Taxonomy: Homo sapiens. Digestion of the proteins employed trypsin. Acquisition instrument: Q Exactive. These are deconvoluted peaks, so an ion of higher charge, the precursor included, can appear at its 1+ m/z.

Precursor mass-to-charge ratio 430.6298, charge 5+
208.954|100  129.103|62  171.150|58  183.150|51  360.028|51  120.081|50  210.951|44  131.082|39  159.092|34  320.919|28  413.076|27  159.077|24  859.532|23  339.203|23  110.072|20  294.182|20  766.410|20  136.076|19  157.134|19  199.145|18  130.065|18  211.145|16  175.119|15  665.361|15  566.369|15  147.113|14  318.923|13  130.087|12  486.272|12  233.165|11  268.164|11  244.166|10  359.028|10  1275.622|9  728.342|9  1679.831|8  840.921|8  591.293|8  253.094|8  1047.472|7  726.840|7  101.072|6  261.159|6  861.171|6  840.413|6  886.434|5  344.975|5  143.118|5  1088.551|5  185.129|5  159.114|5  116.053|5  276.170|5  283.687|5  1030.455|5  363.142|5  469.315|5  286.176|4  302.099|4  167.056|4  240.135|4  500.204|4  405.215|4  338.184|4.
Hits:
#1 TLAM(ox)NATTLDINLSQTLANK [highly likely, 90%]
Modifications: oxidation on M4
Precursor error: +1.4 ppm
Cleavages seen: 6 of 19
Protein match: Glutamate receptor ionotropic, kainate 5 (GRIK5, Q16478)
Neutral mass: 2148.113 Da
Peak labels:
* 147.11 = y1 +K
* 261.16 = y2 +N
* 131.08 = y2(2+)
* 665.36 = y12(2+)
* 766.41 = y14(2+) +TT
* 286.18 = b3 +TLA
* 1275.62 = b12
* 129.10 = y1-18
* 130.09 = y1-17
* 268.16 = b3-18
* 101.07 = imm Q